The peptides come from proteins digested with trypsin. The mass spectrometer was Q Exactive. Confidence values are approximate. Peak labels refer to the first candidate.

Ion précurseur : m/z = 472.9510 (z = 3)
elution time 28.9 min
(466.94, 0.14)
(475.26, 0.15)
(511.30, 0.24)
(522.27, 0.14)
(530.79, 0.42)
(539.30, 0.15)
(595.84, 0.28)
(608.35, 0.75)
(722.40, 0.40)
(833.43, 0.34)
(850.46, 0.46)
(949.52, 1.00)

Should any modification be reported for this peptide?
No, none.

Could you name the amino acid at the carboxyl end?
K = lysine.

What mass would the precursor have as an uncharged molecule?
Applying (m/z − 1.00728) × 3 yields 1415.831 Da.

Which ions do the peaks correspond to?
511.30 is y4 | 608.35 is y5 +P | 722.40 is y6 +N | 850.46 is y7 +Q | 949.52 is y8 +V | 475.26 is y8++ | 539.30 is y9++ +Q | 595.84 is y10++ +L | 833.43 is y7-NH3 | 530.79 is y9-NH3++

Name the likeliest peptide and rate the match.
ILLQVQNPHNIK 99%

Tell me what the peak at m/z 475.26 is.
At m/z 475.26: y8++, corresponding to the last 8 residues (VQNPHNIK), charge 2+.

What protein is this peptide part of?
Mitochondrial adenine nucleotide transporter ADNT1 (ADNT1, O04619), residues 64 to 75 (not unique: other genes encoding it, 1).

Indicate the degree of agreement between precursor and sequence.
Calculated m/z 472.9489 implies an error of +4.4 ppm.

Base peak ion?
m/z 949.52 is due to y8, that is, the last 8 residues (VQNPHNIK), charge 1+.